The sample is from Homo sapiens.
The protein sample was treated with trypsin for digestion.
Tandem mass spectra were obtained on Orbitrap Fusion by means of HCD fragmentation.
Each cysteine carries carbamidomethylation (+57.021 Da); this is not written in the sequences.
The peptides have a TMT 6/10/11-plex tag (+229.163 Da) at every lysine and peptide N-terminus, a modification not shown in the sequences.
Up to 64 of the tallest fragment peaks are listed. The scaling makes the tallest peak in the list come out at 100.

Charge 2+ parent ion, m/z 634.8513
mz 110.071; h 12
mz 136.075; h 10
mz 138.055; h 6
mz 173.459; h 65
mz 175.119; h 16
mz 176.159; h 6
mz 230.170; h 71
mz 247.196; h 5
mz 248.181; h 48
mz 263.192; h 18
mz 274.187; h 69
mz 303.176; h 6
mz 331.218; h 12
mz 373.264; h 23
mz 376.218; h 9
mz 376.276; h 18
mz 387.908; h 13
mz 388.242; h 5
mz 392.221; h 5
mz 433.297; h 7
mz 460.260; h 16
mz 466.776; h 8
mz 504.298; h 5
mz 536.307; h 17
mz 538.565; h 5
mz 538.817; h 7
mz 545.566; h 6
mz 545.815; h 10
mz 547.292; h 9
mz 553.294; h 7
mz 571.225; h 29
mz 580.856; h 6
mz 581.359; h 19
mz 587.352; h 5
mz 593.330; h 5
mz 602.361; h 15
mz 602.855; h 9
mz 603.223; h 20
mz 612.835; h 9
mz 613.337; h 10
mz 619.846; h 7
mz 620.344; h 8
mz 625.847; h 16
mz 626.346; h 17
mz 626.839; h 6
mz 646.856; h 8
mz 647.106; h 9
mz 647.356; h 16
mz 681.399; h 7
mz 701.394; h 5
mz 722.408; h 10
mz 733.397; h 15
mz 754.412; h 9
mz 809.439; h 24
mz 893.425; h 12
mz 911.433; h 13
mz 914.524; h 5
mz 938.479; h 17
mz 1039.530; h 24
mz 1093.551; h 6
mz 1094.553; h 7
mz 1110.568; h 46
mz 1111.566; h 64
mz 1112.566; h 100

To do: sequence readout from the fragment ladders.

The 2+ precursor at m/z 634.8513 corresponds to a neutral mass of 1267.688 Da.

y series, reading in from the C-terminus, initial value water plus a proton (19.018):
y1 376.276: +357.258 = K(+229.16)
y2 536.307: +160.031 = C(+57.02)
y4 722.408: +186.101 = perhaps S + V (order unknown)
y5 809.439: +87.031 = S
y6 938.479: +129.040 = E
What is left from the last y ion to MH+: 330.22 = T with the terminal +229.16

b ions, from the N-terminus, starting at a proton (1.007):
b1 331.218: +330.211 = T with the terminal +229.16
b2 460.260: +129.042 = E
b3 547.292: +87.032 = S
b5 733.397: +186.105 = perhaps S + V (order unknown)
b6 893.425: +160.028 = C(+57.02)
Gap from the last b ion to MH+ - H2O: 357.26 = K(+229.16)

What the steps support is TES<gap 186.105>CK; they leave the rest open.

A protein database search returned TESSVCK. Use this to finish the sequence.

186.105: SV, 186.100 by calculation
Total: 1267.685 Da calculated, 1267.688 Da from the precursor.

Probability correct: 0.95
Peak labels:
ion	m/z
y1+	376.276
y2+	536.307
y4+	722.408
y5+	809.439
y6+	938.479
b1+	331.218
b2+	460.260
b3+	547.292
b5+	733.397
b6+	893.425
precursor-H2O++	625.847
cleaved tag	230.170
precursor-H2O++ isotope	626.346